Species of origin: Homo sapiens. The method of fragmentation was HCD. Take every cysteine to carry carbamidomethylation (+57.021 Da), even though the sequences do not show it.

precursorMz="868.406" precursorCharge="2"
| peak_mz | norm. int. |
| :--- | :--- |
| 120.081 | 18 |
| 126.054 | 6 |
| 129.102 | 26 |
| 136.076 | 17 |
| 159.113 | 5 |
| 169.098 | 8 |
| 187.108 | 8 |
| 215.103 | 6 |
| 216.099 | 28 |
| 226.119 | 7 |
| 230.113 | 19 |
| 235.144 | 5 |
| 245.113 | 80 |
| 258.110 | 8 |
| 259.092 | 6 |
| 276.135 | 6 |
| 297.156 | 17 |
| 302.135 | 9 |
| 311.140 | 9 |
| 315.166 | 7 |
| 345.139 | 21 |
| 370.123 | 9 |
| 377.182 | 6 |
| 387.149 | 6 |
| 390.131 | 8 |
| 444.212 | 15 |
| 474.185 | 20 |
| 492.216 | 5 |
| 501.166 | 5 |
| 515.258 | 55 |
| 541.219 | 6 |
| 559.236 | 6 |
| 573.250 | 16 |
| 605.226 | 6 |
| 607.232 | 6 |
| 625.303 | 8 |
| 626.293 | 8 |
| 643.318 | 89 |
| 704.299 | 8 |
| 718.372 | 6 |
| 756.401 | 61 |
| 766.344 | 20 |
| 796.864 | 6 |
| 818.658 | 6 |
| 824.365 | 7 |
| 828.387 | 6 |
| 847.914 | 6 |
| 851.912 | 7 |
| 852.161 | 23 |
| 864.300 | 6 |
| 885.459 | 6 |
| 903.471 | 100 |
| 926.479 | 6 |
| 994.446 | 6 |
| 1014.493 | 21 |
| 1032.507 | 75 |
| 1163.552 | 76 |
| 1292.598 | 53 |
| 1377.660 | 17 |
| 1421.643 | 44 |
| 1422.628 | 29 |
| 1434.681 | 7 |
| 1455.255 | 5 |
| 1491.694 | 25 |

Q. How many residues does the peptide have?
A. It contains 15 residues.

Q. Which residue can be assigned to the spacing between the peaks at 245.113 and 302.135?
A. A residue mass of 57.021, that of glycine (G), matches the observed gap of 57.022.

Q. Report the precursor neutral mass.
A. Subtract 1.00728 from the m/z and multiply the result by 2: 1734.797 Da.

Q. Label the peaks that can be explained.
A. {"245.113": "y(2) +PE", "302.135": "y(3) +G", "515.258": "y(5) +RG", "643.318": "y(6) +Q", "756.401": "y(7) +I", "903.471": "y(8) +F", "1032.507": "y(9) +E", "1163.552": "y(10) +M", "1292.598": "y(11) +E", "1421.643": "y(12) +E", "187.108": "b(2) +VS", "315.166": "b(3) +Q", "444.212": "b(4) +E", "573.250": "b(5) +E", "704.299": "b(6) +M", "1377.660": "b(11)", "1434.681": "b(12) +G", "1491.694": "b(13) +G", "625.303": "y(6)-H2O", "626.293": "y(6)-NH3", "885.459": "y(8)-H2O", "1014.493": "y(9)-H2O", "766.344": "y(13)-H2O 2+", "169.098": "b(2)-H2O", "297.156": "b(3)-H2O", "159.113": "a(2)", "216.099": "internal SQ", "230.113": "internal QE-CO", "258.110": "internal QE", "259.092": "internal EE", "345.139": "internal SQE", "387.149": "internal QEE", "390.131": "internal EEM", "474.185": "internal SQEE", "120.081": "imm(F)"}

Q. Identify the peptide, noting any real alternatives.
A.
* VSQEEMEFIQRGGPE (99%)

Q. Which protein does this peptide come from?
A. Alpha-ketoglutarate dehydrogenase component 4 (KGD4, P82909), residues 89 to 103.

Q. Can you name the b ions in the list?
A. b2, b3, b4, b5, b6, b11, b12 and b13.

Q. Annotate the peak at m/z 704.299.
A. m/z 704.299: b(6), the first 6 residues (VSQEEM), charge 1+.

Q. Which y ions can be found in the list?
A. y2, y3, y5, y6, y7, y8, y9, y10, y11 and y12.